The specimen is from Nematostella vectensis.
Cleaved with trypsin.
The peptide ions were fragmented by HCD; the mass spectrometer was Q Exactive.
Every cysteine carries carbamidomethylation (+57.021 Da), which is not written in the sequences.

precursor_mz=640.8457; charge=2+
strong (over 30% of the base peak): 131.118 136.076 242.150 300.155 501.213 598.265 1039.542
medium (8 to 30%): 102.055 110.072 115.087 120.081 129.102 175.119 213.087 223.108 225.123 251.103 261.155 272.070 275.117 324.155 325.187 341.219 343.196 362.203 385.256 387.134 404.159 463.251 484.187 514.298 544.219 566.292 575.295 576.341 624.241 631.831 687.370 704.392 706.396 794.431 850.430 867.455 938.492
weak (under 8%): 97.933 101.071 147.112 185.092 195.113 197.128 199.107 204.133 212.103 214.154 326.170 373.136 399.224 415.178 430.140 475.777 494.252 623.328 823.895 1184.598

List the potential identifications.
LQTAYQLTTGGK
Certainty: secure, 99%

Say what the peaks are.
imm Q = 101.071, y1-H2O = 129.102, imm Y = 136.076, y1 = 147.112, y2 = 204.133, a2 = 214.154, b2-NH3 = 225.123, b2 = 242.150, y3 = 261.155, b3-H2O = 325.187, b3-NH3 = 326.170, b3 = 343.196, y4 = 362.203, y5 = 463.251, y11-H2O²⁺ = 575.295, y6 = 576.341, y7-NH3 = 687.370, y7 = 704.392, y8-NH3 = 850.430, y8 = 867.455, y9 = 938.492, y10 = 1039.542

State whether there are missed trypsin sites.
No site was missed.